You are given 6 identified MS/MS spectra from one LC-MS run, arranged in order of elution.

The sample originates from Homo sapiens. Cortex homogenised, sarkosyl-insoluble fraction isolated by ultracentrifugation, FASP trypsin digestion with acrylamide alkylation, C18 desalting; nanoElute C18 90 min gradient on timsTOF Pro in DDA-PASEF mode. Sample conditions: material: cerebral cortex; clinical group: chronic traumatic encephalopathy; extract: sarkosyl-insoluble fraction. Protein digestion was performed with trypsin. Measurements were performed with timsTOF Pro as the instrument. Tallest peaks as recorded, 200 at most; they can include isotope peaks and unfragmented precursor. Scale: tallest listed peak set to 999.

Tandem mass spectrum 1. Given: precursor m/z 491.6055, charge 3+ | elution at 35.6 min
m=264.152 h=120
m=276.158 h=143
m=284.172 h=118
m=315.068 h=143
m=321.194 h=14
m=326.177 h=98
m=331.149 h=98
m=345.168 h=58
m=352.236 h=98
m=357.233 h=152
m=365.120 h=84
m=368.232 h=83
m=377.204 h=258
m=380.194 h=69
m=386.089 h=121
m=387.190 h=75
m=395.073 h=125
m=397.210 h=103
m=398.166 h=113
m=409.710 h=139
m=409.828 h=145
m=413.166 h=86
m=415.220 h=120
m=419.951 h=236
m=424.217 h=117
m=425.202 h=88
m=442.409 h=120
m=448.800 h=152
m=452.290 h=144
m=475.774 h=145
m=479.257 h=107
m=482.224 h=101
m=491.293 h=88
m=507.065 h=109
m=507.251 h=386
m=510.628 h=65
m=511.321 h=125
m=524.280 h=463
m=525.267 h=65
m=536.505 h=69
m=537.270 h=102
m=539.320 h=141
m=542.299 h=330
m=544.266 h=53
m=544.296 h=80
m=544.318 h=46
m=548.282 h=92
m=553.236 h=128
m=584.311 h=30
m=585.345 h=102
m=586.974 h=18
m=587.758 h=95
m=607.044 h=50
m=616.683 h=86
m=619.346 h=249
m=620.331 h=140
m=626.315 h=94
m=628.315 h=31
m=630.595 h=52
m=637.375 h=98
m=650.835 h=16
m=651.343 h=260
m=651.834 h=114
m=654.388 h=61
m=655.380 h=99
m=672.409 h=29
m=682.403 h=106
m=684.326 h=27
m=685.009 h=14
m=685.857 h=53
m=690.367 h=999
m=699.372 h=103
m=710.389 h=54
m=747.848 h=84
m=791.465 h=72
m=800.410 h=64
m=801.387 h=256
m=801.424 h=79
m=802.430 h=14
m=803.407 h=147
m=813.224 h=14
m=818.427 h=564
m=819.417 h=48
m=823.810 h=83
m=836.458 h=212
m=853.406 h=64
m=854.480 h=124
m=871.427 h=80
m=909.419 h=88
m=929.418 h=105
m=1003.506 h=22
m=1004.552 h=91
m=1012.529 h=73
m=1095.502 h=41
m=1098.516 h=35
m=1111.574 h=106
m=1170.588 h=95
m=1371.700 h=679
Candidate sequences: {"EKVNALQAELTEK": "secure"}
Matched peaks: y(2) (276.158), y(3) (377.204), y(6) (690.367), y(7) (818.427), y(7)^2+ (409.710), b(5) (542.299), b(6) (655.380), b(8) (854.480), y(7)-H2O (800.410), y(7)-NH3 (801.387), b(5)-H2O (524.280), b(5)-NH3 (525.267), b(6)-H2O (637.375), b(8)-H2O (836.458), internal AELT (415.220)

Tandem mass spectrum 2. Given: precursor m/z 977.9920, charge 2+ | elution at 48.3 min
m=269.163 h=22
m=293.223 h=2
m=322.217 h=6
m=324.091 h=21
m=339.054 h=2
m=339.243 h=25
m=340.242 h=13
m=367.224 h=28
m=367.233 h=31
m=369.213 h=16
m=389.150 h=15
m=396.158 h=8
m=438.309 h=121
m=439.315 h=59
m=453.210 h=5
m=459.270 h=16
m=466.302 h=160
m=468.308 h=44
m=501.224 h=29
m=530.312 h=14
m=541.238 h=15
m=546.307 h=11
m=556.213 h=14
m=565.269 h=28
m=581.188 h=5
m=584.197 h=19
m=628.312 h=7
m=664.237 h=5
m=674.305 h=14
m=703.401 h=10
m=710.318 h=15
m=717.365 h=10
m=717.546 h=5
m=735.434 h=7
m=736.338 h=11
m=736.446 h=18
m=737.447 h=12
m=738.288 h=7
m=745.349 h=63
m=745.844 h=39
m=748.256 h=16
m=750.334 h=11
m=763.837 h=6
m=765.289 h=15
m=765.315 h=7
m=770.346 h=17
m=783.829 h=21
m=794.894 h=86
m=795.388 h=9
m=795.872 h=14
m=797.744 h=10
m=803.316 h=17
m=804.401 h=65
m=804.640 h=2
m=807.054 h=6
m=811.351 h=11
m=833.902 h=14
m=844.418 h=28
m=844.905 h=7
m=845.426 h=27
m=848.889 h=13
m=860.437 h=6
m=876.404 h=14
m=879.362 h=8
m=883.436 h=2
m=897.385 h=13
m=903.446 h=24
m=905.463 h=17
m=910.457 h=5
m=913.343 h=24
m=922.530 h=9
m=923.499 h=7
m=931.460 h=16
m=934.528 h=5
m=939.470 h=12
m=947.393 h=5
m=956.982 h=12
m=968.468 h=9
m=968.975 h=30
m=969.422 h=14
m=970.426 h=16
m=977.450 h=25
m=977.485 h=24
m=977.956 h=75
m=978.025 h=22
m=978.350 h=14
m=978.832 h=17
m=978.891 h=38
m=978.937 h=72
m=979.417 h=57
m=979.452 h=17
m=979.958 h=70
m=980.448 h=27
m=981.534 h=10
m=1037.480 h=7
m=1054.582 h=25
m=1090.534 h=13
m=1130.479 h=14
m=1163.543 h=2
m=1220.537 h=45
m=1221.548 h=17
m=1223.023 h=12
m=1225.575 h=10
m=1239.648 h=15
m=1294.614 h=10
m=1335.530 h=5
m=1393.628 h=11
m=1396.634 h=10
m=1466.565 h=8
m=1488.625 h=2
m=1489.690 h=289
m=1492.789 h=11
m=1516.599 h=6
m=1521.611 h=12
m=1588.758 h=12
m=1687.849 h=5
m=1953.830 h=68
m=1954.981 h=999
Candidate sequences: {"GPIVVPTAGEETSGNSGNLR": "probable"}
Matched peaks: y(4) (459.270), y(5) (546.307), y(7) (717.365), y(8) (804.401), y(9) (905.463), y(11) (1163.543), y(12) (1220.537), y(15) (1489.690), y(15)^2+ (745.349), y(16) (1588.758), y(16)^2+ (794.894), y(17) (1687.849), y(17)^2+ (844.418), b(4) (367.233), b(5) (466.302), b(8) (735.434), y(15)-H2O^2+ (736.338), a(5) (438.309), precursor-H2O^2+ (968.975), precursor (1954.981), internal VPTA (369.213), a(5) isotope (439.315), y(12) isotope (1221.548)

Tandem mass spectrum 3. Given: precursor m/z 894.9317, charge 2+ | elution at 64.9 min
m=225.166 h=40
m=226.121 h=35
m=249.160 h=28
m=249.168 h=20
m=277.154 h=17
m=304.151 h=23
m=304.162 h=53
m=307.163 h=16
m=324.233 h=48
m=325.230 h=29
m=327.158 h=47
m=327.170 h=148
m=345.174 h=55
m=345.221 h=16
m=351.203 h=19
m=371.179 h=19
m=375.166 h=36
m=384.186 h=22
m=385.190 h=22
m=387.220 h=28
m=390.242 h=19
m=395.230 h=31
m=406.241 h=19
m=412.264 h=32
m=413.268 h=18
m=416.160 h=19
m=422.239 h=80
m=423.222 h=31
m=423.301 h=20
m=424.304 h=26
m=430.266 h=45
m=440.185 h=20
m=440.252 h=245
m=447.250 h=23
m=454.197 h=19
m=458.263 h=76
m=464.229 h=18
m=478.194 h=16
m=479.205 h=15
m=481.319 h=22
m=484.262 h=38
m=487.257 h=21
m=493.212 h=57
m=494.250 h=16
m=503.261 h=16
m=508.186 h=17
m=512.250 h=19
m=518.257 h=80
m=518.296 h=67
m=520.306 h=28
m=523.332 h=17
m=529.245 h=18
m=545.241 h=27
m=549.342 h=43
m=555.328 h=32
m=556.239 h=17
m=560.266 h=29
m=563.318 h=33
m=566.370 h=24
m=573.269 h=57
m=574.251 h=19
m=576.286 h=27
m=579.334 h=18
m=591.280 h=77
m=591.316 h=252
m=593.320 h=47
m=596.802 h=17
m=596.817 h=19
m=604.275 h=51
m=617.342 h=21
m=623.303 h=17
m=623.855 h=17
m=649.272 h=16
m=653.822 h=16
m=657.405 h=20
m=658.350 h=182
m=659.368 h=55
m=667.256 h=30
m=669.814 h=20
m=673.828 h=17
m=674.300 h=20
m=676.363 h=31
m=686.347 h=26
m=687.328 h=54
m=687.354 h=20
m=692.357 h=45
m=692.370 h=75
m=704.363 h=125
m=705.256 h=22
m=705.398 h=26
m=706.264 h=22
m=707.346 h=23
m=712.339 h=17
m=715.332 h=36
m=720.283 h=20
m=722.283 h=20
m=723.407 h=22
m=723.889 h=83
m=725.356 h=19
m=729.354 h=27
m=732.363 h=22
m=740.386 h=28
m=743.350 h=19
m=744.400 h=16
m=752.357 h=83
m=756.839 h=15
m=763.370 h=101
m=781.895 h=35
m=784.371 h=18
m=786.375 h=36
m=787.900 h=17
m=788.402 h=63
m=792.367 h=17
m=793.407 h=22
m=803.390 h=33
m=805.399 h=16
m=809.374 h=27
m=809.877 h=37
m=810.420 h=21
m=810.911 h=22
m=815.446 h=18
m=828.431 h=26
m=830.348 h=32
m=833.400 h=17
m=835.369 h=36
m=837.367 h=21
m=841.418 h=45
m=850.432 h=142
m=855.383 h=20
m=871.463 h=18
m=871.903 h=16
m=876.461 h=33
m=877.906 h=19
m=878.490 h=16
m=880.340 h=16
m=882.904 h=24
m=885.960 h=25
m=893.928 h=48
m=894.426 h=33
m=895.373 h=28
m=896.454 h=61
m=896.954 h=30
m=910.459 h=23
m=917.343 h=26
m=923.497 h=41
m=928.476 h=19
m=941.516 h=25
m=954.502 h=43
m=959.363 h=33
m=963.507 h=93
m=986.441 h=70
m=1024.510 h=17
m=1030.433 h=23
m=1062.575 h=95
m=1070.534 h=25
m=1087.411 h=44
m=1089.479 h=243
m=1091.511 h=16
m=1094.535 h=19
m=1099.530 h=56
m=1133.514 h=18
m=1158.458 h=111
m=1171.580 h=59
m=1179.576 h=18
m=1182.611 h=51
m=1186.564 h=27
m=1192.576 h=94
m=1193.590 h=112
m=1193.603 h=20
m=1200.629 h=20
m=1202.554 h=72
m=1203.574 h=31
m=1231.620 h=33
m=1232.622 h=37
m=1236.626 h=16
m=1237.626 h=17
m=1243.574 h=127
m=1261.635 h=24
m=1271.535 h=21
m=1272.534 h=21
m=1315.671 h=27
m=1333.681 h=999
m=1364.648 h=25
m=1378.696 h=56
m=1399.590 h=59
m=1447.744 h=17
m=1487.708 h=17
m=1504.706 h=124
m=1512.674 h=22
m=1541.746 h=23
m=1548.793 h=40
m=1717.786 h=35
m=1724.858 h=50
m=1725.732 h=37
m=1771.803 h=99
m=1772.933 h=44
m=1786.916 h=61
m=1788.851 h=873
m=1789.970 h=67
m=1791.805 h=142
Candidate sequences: {"YILQLAQEYC[Propionamide]GDC[Propionamide]K": "probable"}
Matched peaks: y(4) (493.212), y(5) (667.256), y(7) (959.363), y(8) (1087.411), y(9) (1158.458), y(10) (1271.535), y(11) (1399.590), y(12) (1512.674), y(12)^2+ (756.839), b(2) (277.154), b(3) (390.242), b(4) (518.296), b(8)-H2O (941.516), a(2) (249.160), y(10) isotope (1272.534)

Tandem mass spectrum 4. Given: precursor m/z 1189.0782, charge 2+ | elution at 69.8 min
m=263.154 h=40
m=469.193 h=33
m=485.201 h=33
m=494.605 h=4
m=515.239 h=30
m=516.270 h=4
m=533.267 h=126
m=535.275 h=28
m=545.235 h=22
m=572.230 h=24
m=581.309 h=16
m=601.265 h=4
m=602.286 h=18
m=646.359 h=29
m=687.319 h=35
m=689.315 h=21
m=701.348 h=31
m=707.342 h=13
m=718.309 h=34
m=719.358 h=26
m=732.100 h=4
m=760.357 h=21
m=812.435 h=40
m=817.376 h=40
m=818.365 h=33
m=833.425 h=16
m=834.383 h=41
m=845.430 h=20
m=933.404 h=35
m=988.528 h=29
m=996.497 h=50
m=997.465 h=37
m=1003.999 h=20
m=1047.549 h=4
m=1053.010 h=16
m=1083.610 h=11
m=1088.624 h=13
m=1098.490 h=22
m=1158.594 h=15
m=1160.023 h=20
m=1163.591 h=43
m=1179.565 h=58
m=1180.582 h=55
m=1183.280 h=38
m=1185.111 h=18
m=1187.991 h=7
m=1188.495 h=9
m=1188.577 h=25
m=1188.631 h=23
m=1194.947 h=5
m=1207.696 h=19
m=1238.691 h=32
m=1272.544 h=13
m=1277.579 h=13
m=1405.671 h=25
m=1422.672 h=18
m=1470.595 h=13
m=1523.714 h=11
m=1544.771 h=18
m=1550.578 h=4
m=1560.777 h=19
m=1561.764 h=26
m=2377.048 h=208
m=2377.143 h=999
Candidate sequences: {"VASEQSSQPTC[Propionamide]TVGVWIDVGSR": "probable"}
Matched peaks: y(5) (533.267), y(6) (646.359), y(9) (988.528), y(14) (1560.777), b(5) (515.239), b(6) (602.286), b(7) (689.315), b(8) (817.376), b(10)-H2O (997.465), b(12)-H2O (1272.544)

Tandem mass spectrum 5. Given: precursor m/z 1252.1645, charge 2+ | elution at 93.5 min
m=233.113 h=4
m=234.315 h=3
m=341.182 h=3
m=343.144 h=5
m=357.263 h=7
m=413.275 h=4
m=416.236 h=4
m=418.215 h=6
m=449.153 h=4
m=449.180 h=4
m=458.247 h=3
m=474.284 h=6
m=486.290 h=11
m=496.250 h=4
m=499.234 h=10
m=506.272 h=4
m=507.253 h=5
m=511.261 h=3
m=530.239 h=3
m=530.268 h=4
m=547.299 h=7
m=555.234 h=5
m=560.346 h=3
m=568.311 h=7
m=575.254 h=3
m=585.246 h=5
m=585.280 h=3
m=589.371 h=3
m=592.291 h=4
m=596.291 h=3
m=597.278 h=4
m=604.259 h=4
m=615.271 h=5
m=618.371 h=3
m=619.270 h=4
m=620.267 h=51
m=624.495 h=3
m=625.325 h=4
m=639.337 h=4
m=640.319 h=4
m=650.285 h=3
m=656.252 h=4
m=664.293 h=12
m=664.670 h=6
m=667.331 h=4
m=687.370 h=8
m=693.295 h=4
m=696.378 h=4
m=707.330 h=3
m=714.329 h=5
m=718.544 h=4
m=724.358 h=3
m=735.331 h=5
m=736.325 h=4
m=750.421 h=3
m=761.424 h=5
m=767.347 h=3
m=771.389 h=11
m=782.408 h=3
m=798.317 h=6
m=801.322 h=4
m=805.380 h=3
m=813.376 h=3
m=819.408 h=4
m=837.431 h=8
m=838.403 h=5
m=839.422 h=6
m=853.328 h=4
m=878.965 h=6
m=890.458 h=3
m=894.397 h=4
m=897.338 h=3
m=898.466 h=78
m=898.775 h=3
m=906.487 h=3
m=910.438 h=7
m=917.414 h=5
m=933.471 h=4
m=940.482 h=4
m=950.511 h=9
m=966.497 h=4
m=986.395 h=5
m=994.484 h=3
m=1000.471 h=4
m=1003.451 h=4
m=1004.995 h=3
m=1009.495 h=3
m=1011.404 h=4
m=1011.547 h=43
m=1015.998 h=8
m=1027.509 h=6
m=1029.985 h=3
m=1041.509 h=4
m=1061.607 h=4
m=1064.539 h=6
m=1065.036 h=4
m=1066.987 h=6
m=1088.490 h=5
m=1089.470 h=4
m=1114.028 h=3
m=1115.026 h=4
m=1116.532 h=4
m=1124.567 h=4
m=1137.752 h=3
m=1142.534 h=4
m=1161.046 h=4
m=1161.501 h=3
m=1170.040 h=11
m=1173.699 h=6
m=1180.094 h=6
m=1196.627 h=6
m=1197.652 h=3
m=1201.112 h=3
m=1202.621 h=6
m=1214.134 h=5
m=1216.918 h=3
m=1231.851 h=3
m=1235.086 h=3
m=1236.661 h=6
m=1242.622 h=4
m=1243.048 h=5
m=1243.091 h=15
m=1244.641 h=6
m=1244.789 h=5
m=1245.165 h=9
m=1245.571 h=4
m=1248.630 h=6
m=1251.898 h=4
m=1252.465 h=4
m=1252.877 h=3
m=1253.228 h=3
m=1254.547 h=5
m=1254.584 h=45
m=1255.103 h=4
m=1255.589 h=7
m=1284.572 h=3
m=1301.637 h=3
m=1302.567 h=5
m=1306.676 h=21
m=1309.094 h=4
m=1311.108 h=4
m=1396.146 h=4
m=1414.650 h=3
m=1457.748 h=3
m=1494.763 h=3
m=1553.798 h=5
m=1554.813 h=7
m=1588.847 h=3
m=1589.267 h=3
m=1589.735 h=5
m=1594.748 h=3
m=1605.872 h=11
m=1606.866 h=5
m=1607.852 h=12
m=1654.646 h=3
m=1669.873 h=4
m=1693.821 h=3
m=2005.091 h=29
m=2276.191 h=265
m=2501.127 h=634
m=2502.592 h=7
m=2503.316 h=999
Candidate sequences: {"LNPC[Propionamide]PAGIIDQLSVIPNSNEPLK": "probable"}
Matched peaks: y(4) (486.290), y(6) (687.370), y(8) (898.466), y(9) (1011.547), y(11) (1197.652), y(14) (1553.798), y(19) (2005.091), y(21) (2276.191), b(4) (499.234), b(5) (596.291), b(8) (837.431), b(9) (950.511), b(12) (1306.676), b(15) (1605.872), b(8)-H2O (819.408), b(15)-NH3 (1588.847), precursor (2503.316), internal C[Propionamide]PA (343.144), internal LSVI (413.275), y(14) isotope (1554.813), b(15) isotope (1606.866)

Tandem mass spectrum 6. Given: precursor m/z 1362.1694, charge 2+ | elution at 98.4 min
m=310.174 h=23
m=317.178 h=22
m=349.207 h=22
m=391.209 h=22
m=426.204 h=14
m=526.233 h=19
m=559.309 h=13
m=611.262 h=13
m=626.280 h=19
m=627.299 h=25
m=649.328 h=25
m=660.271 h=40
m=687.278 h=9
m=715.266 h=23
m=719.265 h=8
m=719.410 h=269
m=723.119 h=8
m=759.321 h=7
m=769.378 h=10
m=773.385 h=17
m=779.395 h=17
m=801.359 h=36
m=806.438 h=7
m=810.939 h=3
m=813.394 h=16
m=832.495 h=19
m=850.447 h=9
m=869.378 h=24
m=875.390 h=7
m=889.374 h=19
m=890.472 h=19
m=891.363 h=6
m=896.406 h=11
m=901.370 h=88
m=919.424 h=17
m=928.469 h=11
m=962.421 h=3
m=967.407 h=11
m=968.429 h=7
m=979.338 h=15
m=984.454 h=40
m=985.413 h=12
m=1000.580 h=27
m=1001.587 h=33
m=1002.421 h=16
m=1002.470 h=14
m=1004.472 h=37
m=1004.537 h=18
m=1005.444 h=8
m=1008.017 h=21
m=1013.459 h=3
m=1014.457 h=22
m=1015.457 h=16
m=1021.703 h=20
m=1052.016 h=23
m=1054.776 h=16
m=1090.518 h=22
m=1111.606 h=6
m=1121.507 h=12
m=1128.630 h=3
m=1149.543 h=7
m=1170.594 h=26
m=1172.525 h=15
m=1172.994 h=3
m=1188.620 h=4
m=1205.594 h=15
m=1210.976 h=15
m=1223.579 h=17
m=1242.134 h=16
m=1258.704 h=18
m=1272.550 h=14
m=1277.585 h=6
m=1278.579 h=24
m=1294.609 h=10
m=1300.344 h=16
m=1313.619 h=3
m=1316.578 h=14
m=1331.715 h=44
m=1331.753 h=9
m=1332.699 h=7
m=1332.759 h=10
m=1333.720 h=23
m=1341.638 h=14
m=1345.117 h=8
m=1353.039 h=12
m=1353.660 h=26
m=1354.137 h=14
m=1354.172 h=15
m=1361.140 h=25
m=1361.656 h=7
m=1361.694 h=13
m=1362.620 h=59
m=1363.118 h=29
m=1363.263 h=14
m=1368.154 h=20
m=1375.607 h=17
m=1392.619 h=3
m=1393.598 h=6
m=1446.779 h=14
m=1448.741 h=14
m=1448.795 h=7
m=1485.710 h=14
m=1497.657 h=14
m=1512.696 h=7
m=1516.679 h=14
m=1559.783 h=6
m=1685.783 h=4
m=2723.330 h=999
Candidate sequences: {"NEC[Propionamide]LEAGTLFQDPSFPAIPSALGFK": "probable"}
Matched peaks: y(7) (719.410), y(8) (832.495), y(10) (1000.580), y(13) (1331.715), y(14) (1446.779), b(5) (660.271), b(8) (889.374), b(9) (1002.470), b(10) (1149.543), b(11) (1277.585), b(12) (1392.619), y(15)-NH3^2+ (779.395), b(9)-H2O (984.454), b(9)-NH3 (985.413), b(12)-NH3 (1375.607), precursor-NH3^2+ (1353.660), precursor (2723.330), y(10) isotope (1001.587), precursor-NH3^2+ isotope (1354.172)